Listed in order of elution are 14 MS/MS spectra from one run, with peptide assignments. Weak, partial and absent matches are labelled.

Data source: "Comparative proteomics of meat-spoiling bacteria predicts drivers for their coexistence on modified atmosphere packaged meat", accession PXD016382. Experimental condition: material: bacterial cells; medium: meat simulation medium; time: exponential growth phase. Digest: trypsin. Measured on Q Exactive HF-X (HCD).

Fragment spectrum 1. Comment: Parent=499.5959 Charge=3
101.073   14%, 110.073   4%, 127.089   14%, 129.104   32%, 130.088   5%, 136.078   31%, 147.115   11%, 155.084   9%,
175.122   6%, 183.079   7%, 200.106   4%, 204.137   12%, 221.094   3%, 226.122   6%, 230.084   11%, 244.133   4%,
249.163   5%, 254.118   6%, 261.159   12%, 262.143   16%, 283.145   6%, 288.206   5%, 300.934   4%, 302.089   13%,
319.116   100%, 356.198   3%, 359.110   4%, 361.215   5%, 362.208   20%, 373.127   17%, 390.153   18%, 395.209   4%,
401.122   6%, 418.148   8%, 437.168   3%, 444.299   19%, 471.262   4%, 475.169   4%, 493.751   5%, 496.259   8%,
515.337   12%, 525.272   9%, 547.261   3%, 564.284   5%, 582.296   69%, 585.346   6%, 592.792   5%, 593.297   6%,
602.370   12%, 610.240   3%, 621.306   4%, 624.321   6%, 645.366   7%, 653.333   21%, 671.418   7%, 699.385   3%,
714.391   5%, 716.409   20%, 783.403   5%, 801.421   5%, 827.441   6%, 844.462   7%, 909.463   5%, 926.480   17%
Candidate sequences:
* RLVTDESAQTGYR isolated at M+1, probability 90%
Annotated peaks:
136.078	immonium Y
127.089	b2-17^2+
101.073	immonium Q
496.259	y4
175.122	y1
585.346	b5
624.321	y5
783.403	b7-18
714.391	b6
801.421	b7
395.209	y3

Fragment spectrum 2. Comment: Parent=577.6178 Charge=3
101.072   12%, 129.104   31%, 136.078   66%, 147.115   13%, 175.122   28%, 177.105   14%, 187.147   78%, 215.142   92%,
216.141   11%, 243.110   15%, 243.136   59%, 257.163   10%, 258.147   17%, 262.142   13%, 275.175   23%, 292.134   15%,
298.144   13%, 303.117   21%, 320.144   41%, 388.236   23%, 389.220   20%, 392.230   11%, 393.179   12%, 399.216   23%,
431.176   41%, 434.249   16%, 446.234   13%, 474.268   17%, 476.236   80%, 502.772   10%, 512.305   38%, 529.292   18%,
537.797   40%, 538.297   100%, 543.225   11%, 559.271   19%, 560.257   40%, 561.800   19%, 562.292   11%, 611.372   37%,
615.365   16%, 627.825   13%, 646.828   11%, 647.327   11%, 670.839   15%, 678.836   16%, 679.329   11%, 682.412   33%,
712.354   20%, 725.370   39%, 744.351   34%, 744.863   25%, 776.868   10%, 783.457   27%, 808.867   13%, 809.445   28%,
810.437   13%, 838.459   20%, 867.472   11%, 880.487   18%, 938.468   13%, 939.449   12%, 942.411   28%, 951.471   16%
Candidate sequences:
* IEMSM(ox)NQAGHNIAAAR isolated at M+1, probability 70%
* IEM(ox)SMNQAGHNIAAAR isolated at M+1, probability 30%
Annotated peaks (best match):
215.142	a2
243.136	b2
744.351	y14^2+
809.445	y8
175.122	y1
388.236	y4
712.354	y14-64^2+
561.800	y11^2+
880.487	y9
678.836	y13^2+
615.365	y6
808.867	y15^2+
101.072	immonium Q

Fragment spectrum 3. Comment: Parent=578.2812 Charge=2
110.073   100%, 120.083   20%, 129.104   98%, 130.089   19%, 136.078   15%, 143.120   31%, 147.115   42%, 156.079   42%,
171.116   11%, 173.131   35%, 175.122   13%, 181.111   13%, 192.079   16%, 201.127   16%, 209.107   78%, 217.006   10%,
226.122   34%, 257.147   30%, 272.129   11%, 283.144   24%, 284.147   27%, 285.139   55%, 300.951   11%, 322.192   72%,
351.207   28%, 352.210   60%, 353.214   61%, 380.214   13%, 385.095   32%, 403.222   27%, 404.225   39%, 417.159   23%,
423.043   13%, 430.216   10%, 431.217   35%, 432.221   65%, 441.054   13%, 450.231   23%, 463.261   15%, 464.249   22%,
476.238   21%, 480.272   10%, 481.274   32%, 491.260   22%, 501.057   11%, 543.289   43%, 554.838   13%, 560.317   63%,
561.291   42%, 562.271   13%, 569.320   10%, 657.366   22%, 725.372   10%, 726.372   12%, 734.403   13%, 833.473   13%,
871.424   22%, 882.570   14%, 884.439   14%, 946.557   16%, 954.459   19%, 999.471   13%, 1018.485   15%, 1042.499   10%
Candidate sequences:
* HFLNQVC(cam)TH, probability 60%
* something else, probability 40%
Annotated peaks:
110.073	immonium H
285.139	b2
156.079	y1
257.147	a2
417.159	y3
871.424	y7
120.083	immonium F
1018.485	y8
380.214	b3-18

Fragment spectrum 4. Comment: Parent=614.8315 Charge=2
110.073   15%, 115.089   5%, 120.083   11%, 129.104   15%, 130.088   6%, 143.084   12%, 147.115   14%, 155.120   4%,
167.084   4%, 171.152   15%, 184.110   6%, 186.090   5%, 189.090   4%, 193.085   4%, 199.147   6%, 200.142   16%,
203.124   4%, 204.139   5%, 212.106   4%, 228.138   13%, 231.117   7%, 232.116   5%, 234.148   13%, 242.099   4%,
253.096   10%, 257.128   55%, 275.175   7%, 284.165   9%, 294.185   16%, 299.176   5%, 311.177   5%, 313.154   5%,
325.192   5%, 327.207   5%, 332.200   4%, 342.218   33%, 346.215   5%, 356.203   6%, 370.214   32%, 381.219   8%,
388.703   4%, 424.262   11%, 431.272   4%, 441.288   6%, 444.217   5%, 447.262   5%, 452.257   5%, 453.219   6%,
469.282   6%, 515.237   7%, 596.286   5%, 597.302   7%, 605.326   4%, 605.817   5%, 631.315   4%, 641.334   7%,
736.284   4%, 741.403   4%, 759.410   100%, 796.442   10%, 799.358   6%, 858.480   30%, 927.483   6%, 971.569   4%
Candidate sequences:
* STLMN(deam)HIVGQK, probability 80%
* something else, probability 20%
Annotated peaks:
110.073	immonium H
129.104	y1-18
147.115	y1
796.442	y7
284.165	b3-18
275.175	y2
927.483	y8
130.088	y1-17
431.272	y4
332.200	y3
189.090	b2

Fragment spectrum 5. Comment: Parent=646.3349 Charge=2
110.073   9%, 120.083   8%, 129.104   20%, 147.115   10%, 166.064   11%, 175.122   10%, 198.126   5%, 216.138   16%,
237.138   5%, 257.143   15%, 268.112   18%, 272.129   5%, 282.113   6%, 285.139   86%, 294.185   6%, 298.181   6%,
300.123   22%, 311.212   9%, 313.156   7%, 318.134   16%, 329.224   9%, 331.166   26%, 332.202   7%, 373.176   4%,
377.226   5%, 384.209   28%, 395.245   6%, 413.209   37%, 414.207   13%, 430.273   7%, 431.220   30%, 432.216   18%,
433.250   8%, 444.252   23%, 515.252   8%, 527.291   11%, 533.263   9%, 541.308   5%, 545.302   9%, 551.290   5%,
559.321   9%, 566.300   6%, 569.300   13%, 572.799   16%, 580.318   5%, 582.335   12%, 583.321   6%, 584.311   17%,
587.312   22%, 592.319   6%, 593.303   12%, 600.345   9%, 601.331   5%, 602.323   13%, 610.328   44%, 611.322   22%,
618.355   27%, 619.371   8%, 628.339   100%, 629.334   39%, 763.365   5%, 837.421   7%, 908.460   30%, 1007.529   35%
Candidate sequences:
* FHVAEQFTGQK, probability 99%
Annotated peaks:
285.139	b2
1007.529	y9
908.460	y8
384.209	b3
129.104	y1-18
572.799	y10^2+
257.143	a2
147.115	y1
110.073	immonium H
120.083	immonium F
433.250	y4
837.421	y7
580.318	y5

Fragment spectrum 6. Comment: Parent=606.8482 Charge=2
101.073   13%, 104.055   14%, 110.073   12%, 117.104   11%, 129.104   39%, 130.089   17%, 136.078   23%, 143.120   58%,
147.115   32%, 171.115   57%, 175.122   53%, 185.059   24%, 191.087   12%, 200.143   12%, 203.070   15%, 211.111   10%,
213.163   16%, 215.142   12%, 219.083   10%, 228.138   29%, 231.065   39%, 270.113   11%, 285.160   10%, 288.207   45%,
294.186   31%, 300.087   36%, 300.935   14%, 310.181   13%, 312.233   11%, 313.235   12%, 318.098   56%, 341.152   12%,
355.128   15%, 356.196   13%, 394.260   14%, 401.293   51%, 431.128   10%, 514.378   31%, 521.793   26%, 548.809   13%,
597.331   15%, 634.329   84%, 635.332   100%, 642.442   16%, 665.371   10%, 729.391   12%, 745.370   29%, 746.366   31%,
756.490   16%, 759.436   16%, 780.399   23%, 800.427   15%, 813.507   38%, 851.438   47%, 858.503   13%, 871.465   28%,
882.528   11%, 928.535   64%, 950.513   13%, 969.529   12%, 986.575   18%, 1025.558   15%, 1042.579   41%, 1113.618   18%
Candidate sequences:
* VANN(deam)GNQIIIR, probability 99%
Annotated peaks:
928.535	y8
143.120	a2
171.115	b2
175.122	y1
401.293	y3
288.207	y2
1042.579	y9
813.507	y7
514.378	y4
521.793	y9^2+
1113.618	y10
756.490	y6
642.442	y5
1025.558	y9-17
101.073	immonium Q
356.196	int. NQI
285.160	b3

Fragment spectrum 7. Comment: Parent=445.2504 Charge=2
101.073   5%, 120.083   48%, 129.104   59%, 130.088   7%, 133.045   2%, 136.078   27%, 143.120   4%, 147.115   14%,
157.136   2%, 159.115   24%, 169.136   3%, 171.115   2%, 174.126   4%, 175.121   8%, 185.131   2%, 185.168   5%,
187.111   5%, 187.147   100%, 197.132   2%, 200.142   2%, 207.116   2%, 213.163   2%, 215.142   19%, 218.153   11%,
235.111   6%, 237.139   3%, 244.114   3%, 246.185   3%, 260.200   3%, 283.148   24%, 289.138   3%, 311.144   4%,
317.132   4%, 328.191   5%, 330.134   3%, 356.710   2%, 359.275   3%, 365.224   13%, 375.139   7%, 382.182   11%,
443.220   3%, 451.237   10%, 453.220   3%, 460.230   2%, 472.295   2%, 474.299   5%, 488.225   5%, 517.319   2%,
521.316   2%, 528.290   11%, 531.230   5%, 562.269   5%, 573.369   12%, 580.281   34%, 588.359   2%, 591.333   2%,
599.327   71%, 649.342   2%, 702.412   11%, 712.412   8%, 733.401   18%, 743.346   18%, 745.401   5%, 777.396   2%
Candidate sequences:
* (cam)-VC(cam)VDLVK, probability 75%
* something else, probability 25%
Annotated peaks:
129.104	a1
733.401	y6
147.115	y1
573.369	y5
130.088	y1-17
531.230	b4
474.299	y4
317.132	b2
246.185	y2
289.138	a2
133.045	immonium C(cam)

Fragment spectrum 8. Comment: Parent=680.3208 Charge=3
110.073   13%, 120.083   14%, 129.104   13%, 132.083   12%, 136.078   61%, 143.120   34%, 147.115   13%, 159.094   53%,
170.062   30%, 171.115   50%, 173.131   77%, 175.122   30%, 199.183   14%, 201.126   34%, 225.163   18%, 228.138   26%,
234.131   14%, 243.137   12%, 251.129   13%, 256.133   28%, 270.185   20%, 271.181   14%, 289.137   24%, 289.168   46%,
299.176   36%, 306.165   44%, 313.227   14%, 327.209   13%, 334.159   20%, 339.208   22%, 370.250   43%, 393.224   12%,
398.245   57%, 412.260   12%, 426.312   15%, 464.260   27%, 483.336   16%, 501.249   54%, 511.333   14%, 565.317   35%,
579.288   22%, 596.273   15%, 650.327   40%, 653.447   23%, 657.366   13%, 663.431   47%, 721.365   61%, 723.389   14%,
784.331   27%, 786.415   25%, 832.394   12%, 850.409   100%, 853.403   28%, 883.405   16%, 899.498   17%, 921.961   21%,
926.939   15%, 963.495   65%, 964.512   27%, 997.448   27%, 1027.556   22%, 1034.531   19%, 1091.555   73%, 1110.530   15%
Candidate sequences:
* WFLSEHEINVN(-nh3)GEPDNR, probability 70%
* something else, probability 30%
Annotated peaks:
501.249	y4
159.094	immonium W
289.168	y2
306.165	a2
175.122	y1
853.403	y15^2+
997.448	y9
784.331	y7
334.159	b2
883.405	y8
1110.530	y10
926.939	y16^2+
120.083	immonium F
251.129	y4^2+
327.209	int. INV
110.073	immonium H

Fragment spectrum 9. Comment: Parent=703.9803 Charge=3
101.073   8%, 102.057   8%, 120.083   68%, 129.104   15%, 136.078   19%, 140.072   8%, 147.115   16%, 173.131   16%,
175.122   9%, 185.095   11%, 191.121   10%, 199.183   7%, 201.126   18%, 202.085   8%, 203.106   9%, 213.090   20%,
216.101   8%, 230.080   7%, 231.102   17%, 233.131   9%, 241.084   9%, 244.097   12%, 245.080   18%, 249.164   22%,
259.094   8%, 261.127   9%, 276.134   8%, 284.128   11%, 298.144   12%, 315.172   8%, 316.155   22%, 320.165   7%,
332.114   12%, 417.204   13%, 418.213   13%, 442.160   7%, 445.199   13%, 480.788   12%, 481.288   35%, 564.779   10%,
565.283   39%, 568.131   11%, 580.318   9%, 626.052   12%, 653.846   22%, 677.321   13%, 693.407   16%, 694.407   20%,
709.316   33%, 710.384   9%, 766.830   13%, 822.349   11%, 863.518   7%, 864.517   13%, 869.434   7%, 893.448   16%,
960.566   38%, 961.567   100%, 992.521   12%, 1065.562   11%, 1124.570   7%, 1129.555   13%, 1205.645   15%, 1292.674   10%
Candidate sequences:
* ETAFQDPESYFHM(ox)YAEK isolated at M+1, probability 35%
* something else, probability 65%
Annotated peaks:
120.083	immonium F
709.316	y11^2+
213.090	b2-18
136.078	immonium Y
231.102	b2
147.115	y1
766.830	y12^2+
284.128	b3-18
822.349	y13-17^2+
203.106	a2
102.057	a1

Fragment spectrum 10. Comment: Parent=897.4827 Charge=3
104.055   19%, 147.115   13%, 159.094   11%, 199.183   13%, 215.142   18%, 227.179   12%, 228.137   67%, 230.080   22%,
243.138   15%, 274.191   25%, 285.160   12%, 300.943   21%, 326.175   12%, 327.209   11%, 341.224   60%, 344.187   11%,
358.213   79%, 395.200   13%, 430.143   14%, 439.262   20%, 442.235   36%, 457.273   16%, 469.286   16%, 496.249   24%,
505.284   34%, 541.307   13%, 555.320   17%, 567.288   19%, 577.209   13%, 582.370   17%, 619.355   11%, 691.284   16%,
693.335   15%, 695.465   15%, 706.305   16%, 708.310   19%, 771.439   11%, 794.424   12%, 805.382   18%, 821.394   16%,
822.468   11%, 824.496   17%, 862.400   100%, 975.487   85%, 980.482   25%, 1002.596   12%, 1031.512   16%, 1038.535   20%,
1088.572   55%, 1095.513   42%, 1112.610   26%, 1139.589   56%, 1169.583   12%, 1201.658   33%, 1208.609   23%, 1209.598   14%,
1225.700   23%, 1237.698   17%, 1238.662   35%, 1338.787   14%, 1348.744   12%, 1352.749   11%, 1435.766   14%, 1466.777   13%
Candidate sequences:
* LLNQLIEPTSGAMLLDGENLATM(ox)TK isolated at M+1, probability 99%
Annotated peaks:
341.224	b3
1095.513	y10
980.482	y9
496.249	y4
1208.609	y11
104.055	immonium M
567.288	y5
582.370	b5
824.496	b7
1237.698	b12
469.286	b4
1031.512	y10-64
199.183	a2
395.200	y3
147.115	y1
227.179	b2
794.424	y7

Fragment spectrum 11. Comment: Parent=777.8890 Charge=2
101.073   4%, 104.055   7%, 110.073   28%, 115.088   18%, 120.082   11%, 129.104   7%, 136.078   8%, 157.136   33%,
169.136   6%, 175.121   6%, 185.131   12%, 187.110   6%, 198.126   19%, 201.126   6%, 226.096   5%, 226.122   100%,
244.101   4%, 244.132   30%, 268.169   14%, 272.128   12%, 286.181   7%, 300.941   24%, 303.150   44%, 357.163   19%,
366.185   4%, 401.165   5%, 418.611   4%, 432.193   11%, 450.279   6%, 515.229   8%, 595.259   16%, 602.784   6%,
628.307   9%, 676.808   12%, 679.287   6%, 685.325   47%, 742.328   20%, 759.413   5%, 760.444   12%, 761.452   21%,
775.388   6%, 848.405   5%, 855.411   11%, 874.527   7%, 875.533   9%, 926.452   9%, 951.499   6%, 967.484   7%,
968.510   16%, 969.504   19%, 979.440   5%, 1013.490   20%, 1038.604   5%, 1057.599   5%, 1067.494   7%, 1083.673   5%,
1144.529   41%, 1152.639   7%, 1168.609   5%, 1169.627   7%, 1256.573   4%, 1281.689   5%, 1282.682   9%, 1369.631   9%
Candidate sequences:
* ALPQMSALFYEHF isolated at M+1, probability 99%
Annotated peaks:
226.122	int. PQ
685.325	y11^2+
303.150	y2
1144.529	y9
157.136	a2
110.073	immonium H
1013.490	y8
742.328	y5
357.163	int. PQM
198.126	int. PQ-28
595.259	y4
676.808	y11-17^2+
185.131	b2
432.193	y3
855.411	y6
120.082	immonium F
1369.631	y11
926.452	y7
136.078	immonium Y
104.055	immonium M
101.073	immonium Q

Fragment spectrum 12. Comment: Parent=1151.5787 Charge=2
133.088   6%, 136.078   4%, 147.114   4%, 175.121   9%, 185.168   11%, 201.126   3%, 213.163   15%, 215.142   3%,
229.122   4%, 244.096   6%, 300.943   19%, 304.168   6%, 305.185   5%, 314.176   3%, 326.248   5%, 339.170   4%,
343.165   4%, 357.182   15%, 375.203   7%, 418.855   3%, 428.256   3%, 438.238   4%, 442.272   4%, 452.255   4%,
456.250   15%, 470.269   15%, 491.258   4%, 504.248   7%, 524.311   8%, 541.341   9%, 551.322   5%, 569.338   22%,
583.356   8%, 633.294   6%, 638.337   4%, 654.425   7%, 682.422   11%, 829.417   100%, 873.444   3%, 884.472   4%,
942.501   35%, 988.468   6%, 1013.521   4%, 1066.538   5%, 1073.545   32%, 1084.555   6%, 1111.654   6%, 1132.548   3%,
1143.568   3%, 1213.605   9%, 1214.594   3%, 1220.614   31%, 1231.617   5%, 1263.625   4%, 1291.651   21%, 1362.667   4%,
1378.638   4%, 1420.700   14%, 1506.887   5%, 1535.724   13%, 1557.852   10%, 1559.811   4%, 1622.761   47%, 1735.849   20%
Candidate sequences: unassigned

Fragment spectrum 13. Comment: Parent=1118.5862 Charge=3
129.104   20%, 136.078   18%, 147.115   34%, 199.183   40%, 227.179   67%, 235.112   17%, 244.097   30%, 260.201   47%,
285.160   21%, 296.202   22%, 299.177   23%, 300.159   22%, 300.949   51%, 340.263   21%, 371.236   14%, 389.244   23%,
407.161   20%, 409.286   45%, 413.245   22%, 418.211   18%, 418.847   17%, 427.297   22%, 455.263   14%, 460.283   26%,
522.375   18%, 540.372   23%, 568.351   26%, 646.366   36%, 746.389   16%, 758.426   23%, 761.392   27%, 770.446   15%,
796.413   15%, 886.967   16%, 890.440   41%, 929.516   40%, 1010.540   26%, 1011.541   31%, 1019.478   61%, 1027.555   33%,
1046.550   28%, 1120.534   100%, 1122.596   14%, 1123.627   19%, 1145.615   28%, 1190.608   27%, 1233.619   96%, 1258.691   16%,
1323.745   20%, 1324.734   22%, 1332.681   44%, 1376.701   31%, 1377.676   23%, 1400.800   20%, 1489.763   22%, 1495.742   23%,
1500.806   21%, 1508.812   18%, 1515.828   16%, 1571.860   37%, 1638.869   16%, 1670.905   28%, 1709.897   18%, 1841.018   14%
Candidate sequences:
* LLLSIFDVEKIEDVN(deam)EYVLTEEDWAEIK, probability 55%
* LLLSIFDVEKIEDVNEYVLTEEDWAEIK isolated at M+1, probability 35%
Annotated peaks (best match):
1120.534	y9
1233.619	y10
227.179	b2
1019.478	y8
260.201	y2
409.286	b4-18
1332.681	y11
890.440	y7
199.183	a2
646.366	y5
147.115	y1
1011.541	b17^2+
761.392	y6
460.283	y4
758.426	b13^2+
1495.742	y12
389.244	y3
540.372	b5
427.297	b4
340.263	b3
129.104	y1-18
1400.800	b12
522.375	b5-18
136.078	immonium Y
1515.828	b13
371.236	y3-18

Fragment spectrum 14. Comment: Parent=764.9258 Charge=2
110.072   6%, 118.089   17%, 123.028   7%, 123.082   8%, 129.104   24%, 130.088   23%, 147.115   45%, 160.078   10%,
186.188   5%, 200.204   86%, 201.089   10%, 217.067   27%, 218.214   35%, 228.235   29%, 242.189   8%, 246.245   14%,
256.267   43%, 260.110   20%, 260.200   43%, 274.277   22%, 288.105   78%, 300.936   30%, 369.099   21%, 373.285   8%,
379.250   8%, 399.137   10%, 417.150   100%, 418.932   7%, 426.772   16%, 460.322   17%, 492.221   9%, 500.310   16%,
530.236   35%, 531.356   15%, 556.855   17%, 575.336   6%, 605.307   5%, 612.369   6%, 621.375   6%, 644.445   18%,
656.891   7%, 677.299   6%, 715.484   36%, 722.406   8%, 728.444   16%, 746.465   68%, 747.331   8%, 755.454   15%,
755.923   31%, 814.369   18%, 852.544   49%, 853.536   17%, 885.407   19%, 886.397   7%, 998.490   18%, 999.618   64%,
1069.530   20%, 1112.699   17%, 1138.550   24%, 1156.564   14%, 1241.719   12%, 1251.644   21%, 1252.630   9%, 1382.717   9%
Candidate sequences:
* (fo)-MGAEIFHALASILK, probability 85%
* something else, probability 15%
Annotated peaks:
417.150	b4
288.105	b3
999.618	y9
852.544	y8
147.115	y1
260.200	y2
715.484	y7
530.236	b5
755.923	prec-18^2+
217.067	b2
1138.550	b11-18
129.104	y1-18
130.088	y1-17
1251.644	b12-18
1069.530	b10
260.110	a3
885.407	b8
644.445	y6
814.369	b7
998.490	b9
556.855	y10^2+
1112.699	y10
460.322	y4
500.310	y9^2+
426.772	y8^2+
531.356	y5
1156.564	b11
399.137	b4-18
201.089	int. AE
1382.717	b13
373.285	y3
242.189	y2-18
656.891	y12^2+
621.375	y11^2+
110.072	immonium H
677.299	b6
612.369	y11-18^2+